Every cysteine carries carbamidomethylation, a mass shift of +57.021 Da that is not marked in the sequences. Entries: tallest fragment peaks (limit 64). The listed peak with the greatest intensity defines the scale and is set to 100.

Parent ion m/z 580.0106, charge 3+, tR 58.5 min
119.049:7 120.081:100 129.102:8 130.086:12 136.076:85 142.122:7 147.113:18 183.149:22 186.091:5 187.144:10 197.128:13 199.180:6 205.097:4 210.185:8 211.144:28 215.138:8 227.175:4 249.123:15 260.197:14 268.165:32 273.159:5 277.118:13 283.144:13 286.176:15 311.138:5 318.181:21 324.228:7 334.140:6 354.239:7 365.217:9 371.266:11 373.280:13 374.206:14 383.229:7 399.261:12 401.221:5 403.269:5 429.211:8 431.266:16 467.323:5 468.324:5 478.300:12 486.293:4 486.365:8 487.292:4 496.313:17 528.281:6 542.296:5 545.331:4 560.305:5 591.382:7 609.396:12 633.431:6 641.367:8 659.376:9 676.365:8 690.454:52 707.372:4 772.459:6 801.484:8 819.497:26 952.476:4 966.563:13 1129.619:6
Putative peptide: ITALPLYFEGFLLIK
Conf.: high
Modifications: none
Formula: C88H136N16O20
Share of listed intensity explained: 84%
Source protein: Signal-transducing adaptor protein 1 (STAP1, Q9ULZ2)
Location: 21-35
Fragment ions:
119.049 7 n/a
120.081 100 imm(F)
129.102 8 y1-H2O
130.086 12 y1-NH3
136.076 85 imm(Y)
142.122 7 n/a
147.113 18 y1
183.149 22 int(LP-CO)
186.091 5 n/a
187.144 10 y3++
197.128 13 b2-H2O
199.180 6 int(LL-CO)
205.097 4 int(GF)
210.185 8 n/a
211.144 28 int(LP)
215.138 8 b2
227.175 4 int(LL)
249.123 15 int(FE-CO)
260.197 14 y2
268.165 32 b3-H2O
273.159 5 n/a
277.118 13 int(FE)
283.144 13 int(YF-CO)
286.176 15 b3
311.138 5 int(YF)
318.181 21 int(GFL)
324.228 7 int(LPL)
334.140 6 int(FEG)
354.239 7 n/a
365.217 9 n/a
371.266 11 a4
373.280 13 y3
374.206 14 int(PLY)
383.229 7 int(TALP)
399.261 12 b4
401.221 5 n/a
403.269 5 n/a
429.211 8 n/a
431.266 16 int(GFLL)
467.323 5 n/a
468.324 5 n/a
478.300 12 b5-H2O
486.293 4 n/a
486.365 8 y4
487.292 4 int(LPLY)
496.313 17 b5
528.281 6 n/a
542.296 5 n/a
545.331 4 n/a
560.305 5 n/a
591.382 7 b6-H2O
609.396 12 b6
633.431 6 y5
641.367 8 n/a
659.376 9 n/a
676.365 8 n/a
690.454 52 y6
707.372 4 n/a
772.459 6 b7
801.484 8 y7-H2O
819.497 26 y7
952.476 4 n/a
966.563 13 y8
1129.619 6 y9

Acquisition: This sample is of Homo sapiens origin. Enzyme used for proteolysis: trypsin. The experiment used HCD for fragmentation.